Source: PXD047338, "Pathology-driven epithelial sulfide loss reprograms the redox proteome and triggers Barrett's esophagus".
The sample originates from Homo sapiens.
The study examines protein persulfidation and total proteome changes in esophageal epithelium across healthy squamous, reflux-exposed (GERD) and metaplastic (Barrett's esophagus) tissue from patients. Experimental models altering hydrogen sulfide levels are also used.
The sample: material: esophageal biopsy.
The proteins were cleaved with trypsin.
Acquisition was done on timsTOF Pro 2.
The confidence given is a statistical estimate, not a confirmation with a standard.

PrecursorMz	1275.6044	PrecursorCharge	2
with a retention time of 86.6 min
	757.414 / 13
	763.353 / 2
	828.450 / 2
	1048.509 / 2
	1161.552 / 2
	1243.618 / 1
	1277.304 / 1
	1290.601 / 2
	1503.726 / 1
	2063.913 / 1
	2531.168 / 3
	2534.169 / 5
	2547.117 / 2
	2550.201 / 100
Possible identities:
* EFSSQLAGQVNVEM(+15.99)DAAPGVDLTR	0.90
Modified residues: oxidation on M14; Elemental formula: C107H172N30O40S; Theoretical neutral mass: 2549.2068 Da; Share of listed intensity explained: 90%; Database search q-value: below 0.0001; Protein match: Keratin, type I cytoskeletal 15 (KRT15, P19012); Precursor neutral mass: 2549.194 Da; Order not shown by the fragments: E1-A7, G8-V10, E13-A16, P18-R24
Annotated peaks: 757.414 y7, 763.353 b7, 828.450 y8, 1161.552 b11, 1243.618 b12-17, 1290.601 y12, 1503.726 y14, 2550.201 prec